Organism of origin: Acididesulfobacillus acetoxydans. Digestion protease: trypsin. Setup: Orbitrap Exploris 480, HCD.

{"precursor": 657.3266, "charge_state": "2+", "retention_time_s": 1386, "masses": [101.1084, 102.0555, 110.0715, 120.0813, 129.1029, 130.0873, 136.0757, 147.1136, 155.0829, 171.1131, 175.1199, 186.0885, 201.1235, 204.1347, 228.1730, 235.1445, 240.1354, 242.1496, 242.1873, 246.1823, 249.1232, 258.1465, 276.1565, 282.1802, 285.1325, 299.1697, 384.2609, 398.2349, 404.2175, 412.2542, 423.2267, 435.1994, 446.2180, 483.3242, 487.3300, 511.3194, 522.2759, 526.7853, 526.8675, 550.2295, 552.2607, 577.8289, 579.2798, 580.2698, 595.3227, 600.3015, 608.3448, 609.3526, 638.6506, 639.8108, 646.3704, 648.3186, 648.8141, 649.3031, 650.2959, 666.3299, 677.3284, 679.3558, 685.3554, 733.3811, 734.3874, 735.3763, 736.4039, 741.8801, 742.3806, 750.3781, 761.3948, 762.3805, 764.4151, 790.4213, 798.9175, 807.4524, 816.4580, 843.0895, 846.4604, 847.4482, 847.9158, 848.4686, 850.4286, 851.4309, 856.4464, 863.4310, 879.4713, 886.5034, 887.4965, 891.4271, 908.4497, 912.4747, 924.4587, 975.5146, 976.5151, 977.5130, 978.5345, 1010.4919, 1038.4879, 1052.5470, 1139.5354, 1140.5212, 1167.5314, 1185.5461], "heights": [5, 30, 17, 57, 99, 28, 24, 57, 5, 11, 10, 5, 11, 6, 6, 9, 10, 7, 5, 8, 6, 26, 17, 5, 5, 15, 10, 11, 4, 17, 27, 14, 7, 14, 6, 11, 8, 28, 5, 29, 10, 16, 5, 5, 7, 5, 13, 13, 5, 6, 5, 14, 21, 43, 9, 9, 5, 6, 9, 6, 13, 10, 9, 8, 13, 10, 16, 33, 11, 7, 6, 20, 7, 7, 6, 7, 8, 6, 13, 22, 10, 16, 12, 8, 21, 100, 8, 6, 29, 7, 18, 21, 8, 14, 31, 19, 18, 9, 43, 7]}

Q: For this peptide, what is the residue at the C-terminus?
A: Lysine [K].

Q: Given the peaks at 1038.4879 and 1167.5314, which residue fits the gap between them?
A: The peaks are 129.0435 apart, matching glutamate (E) with residue mass 129.0426.

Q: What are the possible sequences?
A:
#1 RYDDVLEFEK 99%

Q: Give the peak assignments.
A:
K immonium	101.1084
E immonium	102.0555
F immonium	120.0813
y1-H2O	129.1029
y1-NH3	130.0873
Y immonium	136.0757
y1	147.1136
y2-H2O	258.1465
y2	276.1565
y3	423.2267
b3	435.1994
b7++	446.2180
b4	550.2295
y4	552.2607
y9++	579.2798
prec-H2O++	648.3186
prec-NH3++	648.8141
b5	649.3031
a6	734.3874
b6	762.3805
y6	764.4151
a7	863.4310
b7	891.4271
a8	1010.4919
b8	1038.4879
y9-H2O	1139.5354
y9-NH3	1140.5212
b9	1167.5314